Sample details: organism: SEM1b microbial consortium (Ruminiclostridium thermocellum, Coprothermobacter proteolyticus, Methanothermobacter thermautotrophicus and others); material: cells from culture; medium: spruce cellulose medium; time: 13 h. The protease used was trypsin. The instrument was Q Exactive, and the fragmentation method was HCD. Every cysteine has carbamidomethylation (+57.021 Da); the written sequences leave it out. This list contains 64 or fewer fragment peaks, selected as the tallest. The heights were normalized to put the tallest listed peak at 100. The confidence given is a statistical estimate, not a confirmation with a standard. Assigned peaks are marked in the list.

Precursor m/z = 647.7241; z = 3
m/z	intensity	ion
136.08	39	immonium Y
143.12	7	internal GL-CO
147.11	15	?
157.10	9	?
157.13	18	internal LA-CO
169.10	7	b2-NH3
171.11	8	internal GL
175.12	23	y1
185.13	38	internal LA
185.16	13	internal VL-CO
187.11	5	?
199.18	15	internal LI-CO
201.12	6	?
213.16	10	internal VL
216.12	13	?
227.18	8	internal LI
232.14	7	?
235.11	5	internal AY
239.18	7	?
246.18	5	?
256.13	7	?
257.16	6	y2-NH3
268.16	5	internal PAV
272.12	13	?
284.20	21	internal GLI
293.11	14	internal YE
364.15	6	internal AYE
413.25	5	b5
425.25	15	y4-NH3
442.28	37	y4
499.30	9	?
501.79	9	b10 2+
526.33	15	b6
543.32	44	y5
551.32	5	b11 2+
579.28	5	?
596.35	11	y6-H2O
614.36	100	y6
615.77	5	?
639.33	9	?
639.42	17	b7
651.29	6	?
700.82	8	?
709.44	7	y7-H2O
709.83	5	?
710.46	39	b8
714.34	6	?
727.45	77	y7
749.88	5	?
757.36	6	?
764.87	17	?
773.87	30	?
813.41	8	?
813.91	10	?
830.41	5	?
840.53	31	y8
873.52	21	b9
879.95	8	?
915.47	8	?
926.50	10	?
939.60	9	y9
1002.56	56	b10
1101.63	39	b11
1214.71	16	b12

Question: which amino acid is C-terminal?
Arginine [R].

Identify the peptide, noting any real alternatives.
1) KGGGLILAYEVLIATPAVR [99%]

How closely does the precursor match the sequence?
+2.4 ppm, based on a calculated m/z of 647.7226.

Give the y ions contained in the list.
y1, y4, y5, y6, y7, y8 and y9.

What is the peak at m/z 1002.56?
m/z 1002.56 is identified as b10, representing the first 10 residues (KGGGLILAYE), charge 1+.

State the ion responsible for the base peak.
m/z 614.36: y6, the last 6 residues (ATPAVR), charge 1+.